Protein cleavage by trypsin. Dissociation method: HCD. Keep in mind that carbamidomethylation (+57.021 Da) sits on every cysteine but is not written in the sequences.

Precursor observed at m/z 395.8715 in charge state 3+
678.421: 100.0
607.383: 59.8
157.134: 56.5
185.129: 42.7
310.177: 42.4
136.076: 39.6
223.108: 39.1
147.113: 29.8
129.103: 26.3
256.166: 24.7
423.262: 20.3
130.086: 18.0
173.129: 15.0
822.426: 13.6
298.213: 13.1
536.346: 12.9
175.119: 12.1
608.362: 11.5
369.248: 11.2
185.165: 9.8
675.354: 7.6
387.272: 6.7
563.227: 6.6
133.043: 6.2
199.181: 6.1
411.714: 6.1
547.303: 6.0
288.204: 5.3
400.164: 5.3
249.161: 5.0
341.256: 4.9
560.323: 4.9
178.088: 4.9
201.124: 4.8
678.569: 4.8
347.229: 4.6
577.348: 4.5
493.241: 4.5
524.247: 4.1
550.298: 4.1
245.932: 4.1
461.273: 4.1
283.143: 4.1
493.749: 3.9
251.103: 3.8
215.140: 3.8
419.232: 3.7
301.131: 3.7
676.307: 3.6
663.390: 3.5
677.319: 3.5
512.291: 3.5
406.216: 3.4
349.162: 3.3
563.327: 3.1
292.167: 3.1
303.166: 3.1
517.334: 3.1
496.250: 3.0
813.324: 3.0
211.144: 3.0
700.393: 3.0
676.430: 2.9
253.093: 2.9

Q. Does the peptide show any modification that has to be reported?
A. None to report.

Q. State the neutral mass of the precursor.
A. From (m/z − 1.00728) × 3 we get 1184.593 Da.

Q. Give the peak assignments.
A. 147.113 (y1 +K), 423.262 (y3 +YI), 560.323 (y4 +H), 675.354 (y5 +D), 822.426 (y6 +F), 411.714 (y6++), 493.241 (y7++ +Y), 201.124 (b2 +IS), 129.103 (y1-H2O), 130.086 (y1-NH3), 173.129 (a2), 400.164 (FDH internal), 563.227 (YFDH internal), 136.076 (Y immonium)

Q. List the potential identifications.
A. ISYFDHYIK - 95%
Apparently also in the isolation window: IAALLYK, charge 2, m/z 396.26; its peaks: 185.129 (b2), 256.166 (b3), 310.177 (y2), 536.346 (y4), 607.383 (y5), 678.421 (y6)